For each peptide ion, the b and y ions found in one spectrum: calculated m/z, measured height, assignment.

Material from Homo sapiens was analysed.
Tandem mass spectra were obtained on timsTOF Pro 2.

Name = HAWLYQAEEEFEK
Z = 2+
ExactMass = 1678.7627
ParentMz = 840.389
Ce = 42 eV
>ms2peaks
[395.183, 0.39] [b3]
[423.224, 1.00] [y3]
[508.267, 0.66] [b4]
[552.266, 0.56] [y4]
[671.330, 0.33] [b5]
[681.309, 0.27] [y5]
[799.389, 0.48] [b6]
[810.352, 0.72] [y6]
[881.389, 0.95] [y7]
[999.468, 0.52] [b8]
[1172.511, 0.91] [y9]
[1471.674, 0.38] [y11]
[1533.664, 0.51] [b12]

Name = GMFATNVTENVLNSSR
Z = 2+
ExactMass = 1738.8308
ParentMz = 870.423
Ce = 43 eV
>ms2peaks
[336.138, 0.16] [b3]
[349.183, 0.65] [y3]
[463.226, 1.00] [y4]
[576.310, 0.39] [y5]
[622.265, 0.73] [b6]
[721.334, 0.56] [b7]
[918.464, 0.73] [y8]
[1019.512, 0.24] [y9]
[1118.580, 0.37] [y10]
[1333.671, 0.72] [y12]
[1404.708, 0.33] [y13]

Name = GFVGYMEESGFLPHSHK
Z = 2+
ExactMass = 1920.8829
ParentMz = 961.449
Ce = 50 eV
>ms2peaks
[371.204, 0.76] [y3]
[508.263, 0.60] [y4]
[605.315, 0.64] [y5]
[655.291, 0.30] [b6]
[1009.521, 1.00] [y9]
[1267.607, 0.42] [y11]

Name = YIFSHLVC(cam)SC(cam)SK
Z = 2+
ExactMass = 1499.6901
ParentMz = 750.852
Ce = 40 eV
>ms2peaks
[394.175, 0.71] [y3]
[481.208, 0.91] [y4]
[511.255, 0.67] [b4]
[641.238, 0.72] [y5]
[740.307, 1.00] [y6]
[853.391, 0.53] [y7]
[860.466, 0.95] [b7]
[1020.497, 0.99] [b8]
[1077.482, 0.21] [y9]
[1224.550, 0.91] [y10]